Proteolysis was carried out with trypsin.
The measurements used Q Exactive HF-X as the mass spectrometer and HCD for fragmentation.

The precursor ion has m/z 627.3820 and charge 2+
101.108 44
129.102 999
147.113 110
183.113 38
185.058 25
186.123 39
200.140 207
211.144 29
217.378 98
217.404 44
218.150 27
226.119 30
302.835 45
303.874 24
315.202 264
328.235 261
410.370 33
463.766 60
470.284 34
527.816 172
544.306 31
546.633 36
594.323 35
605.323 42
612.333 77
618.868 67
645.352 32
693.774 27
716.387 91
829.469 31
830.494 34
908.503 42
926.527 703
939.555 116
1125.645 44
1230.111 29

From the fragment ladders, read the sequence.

For precursor m/z 627.3820 and charge 2+: neutral mass 1252.749 Da.

y series, read from the C-terminus, beginning at water plus a proton (19.018):
y1 147.113: +128.095 = K
y2 218.150: +71.037 = A
y3 315.202: +97.052 = P
y5 544.306: +229.104 = a mass that would fit Q + T
y6 645.352: +101.046 = T
y7 716.387: +71.035 = A
y8 829.469: +113.082 = L/I
y9 926.527: +97.058 = P
y11 1125.645: +199.118 = a mass that would fit A + K
Last y ion to whole peptide (MH+): 128.11 = K

b series read N-terminus first; origin at a proton (1.007):
b2 200.140: +199.133 = a mass that would fit A + K
b3 328.235: +128.095 = K
b(n) 939.555: +611.320 = an open gap
What remains between the final b ion and the whole peptide (MH+, less water)? 296.19 = an open gap

Joining the ladders at b 200.140 and y 1125.645: 71.02 = A

What the steps support is KAKPLAT{229.104}PAK; they leave the rest open. Each L may be isoleucine.

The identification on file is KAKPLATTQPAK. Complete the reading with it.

229.104 Da is TQ, whose residues add up to 229.106.
The peptide's calculated mass is 1252.750 Da.

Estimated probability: 99%
What each peak is: 147.113 [y1+] | 218.150 [y2+] | 315.202 [y3+] | 544.306 [y5+] | 645.352 [y6+] | 716.387 [y7+] | 829.469 [y8+] | 926.527 [y9+] | 463.766 [y9++] | 527.816 [y10++] | 1125.645 [y11+] | 200.140 [b2+] | 328.235 [b3+] | 939.555 [b9+] | 470.284 [b9++] | 129.102 [y1-H2O+] | 908.503 [y9-H2O+] | 183.113 [b2-NH3+] | 101.108 [a1+] | 618.868 [prec-NH3++] | 211.144 [int(PL)] | 226.119 [int(QP)] | 612.333 [int(PLATTQ)]